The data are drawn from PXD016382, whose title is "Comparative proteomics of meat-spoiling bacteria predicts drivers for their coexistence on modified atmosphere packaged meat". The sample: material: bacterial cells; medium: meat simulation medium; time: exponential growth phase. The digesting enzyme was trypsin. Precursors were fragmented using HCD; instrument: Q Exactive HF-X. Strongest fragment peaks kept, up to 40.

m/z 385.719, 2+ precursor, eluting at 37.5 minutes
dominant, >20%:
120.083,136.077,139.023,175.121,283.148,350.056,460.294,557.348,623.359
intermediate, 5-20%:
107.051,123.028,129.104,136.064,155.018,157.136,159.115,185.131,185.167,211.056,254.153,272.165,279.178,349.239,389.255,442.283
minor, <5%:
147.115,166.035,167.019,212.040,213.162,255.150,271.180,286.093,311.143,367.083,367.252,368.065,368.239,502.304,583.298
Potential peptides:
1. FYAKGGK (prob. 95%)
Chemical formula: C37H55N9O9; Monoisotopic mass: 769.4123 Da; Intensity explained: 45%; Cleavages seen: 4 of 6; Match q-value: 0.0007; Observed mass: 769.423 Da; Order not fixed by the main ion series: K4-G6
Marked peaks:
ion	m/z
immonium F	120.083
y1-H2O	129.104
immonium Y	136.077
y1	147.115
a2	283.148
b2	311.143
y4	389.255
y5	460.294
y6	623.359